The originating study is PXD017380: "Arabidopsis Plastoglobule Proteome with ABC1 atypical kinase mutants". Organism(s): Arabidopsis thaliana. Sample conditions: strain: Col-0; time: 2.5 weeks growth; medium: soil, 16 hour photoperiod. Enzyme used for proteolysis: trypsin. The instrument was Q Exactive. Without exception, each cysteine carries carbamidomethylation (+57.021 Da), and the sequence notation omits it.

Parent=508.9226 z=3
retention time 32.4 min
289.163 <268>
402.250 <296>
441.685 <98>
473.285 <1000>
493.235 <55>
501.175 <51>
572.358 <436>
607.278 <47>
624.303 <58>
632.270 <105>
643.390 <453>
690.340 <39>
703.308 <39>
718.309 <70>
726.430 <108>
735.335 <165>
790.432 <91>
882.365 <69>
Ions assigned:
y3 +GGR: 289.16
y4 +L: 402.25
y5 +A: 473.29
y6 +V: 572.36
y7 +A: 643.39
y8 +M(+15.99): 790.43
b4: 493.24
b5 +N: 607.28
b6 +Q: 735.34
b7 +M(+15.99): 882.37
y8-CH4SO: 726.43
b6-NH3: 718.31
Hits:
* SYLENQM(+15.99)AVALGGR [confident, 99%]
Error: +3.8 ppm; Matched intensity: 89%; Measured neutral mass: 1523.746 Da; Order taken from the database: S1-E4, G12-R14